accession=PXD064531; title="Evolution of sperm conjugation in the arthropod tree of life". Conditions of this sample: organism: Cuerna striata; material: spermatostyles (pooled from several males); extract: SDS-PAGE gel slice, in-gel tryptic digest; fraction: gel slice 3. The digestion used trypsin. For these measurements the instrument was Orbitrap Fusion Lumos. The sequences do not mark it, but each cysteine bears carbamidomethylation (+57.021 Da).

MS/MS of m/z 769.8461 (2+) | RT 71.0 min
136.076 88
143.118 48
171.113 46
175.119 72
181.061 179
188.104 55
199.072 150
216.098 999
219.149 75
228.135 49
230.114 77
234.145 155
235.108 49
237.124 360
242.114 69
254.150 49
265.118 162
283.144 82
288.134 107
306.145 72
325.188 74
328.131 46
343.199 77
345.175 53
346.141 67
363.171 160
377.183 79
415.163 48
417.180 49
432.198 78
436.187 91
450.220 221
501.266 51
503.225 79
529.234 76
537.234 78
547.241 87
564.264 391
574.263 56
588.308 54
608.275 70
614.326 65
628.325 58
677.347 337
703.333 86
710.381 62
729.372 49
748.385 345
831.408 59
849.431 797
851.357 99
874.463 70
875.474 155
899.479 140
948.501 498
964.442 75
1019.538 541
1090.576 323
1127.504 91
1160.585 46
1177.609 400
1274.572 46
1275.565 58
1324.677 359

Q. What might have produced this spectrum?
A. TYFYLNEATCEK
Confidence in the match: firm
Alternatives: none

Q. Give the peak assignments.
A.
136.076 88 immonium Y
143.118 48 ?
171.113 46 ?
175.119 72 ?
181.061 179 ?
188.104 55 ?
199.072 150 ?
216.098 999 ?
219.149 75 ?
228.135 49 ?
230.114 77 ?
234.145 155 ?
235.108 49 ?
237.124 360 a2
242.114 69 ?
254.150 49 ?
265.118 162 b2
283.144 82 ?
288.134 107 ?
306.145 72 ?
325.188 74 ?
328.131 46 ?
343.199 77 ?
345.175 53 ?
346.141 67 ?
363.171 160 ?
377.183 79 ?
415.163 48 ?
417.180 49 y7-H2O++
432.198 78 ?
436.187 91 y3
450.220 221 ?
501.266 51 ?
503.225 79 ?
529.234 76 ?
537.234 78 y4
547.241 87 ?
564.264 391 ?
574.263 56 ?
588.308 54 ?
608.275 70 y5
614.326 65 ?
628.325 58 ?
677.347 337 ?
703.333 86 ?
710.381 62 ?
729.372 49 ?
748.385 345 ?
831.408 59 ?
849.431 797 ?
851.357 99 y7
874.463 70 ?
875.474 155 ?
899.479 140 ?
948.501 498 ?
964.442 75 y8
1019.538 541 ?
1090.576 323 ?
1127.504 91 y9
1160.585 46 ?
1177.609 400 ?
1274.572 46 y10
1275.565 58 y10 isotope
1324.677 359 ?

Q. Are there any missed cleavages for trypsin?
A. Zero.

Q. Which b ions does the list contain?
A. b2.

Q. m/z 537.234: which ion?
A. The peak at m/z 537.234 is y4: the last 4 residues (TCEK), charge 1+.